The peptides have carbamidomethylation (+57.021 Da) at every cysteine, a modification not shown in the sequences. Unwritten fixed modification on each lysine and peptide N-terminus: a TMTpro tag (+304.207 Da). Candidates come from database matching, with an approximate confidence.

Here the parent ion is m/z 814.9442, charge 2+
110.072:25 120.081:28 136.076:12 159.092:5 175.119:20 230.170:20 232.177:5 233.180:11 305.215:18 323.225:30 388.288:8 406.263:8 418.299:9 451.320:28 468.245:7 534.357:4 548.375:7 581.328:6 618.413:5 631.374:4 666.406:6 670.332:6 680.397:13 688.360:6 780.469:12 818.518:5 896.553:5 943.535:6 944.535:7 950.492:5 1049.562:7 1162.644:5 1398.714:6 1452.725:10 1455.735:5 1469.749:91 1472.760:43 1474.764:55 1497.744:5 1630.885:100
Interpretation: M(diox)LVVYPWTQR (0.40)
Labelled peaks: y1 175.119 | b1 468.245 | b2 581.328 | b3 680.397 | y5-NH3 670.332 | imm. Y 136.076 | imm. W 159.092 | tag ion 305.215

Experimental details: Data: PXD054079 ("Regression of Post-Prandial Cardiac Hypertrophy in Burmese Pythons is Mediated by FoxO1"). Sampled organism(s): Python bivittatus. The sample: material: heart ventricle tissue; mixed: pooled feeding timepoints (TMT multiplex). The sample was digested using trypsin. Source instrument: Q Exactive HF-X. Peaks come from MaxQuant's processed lists, in which most multiply charged fragments are given as 1+.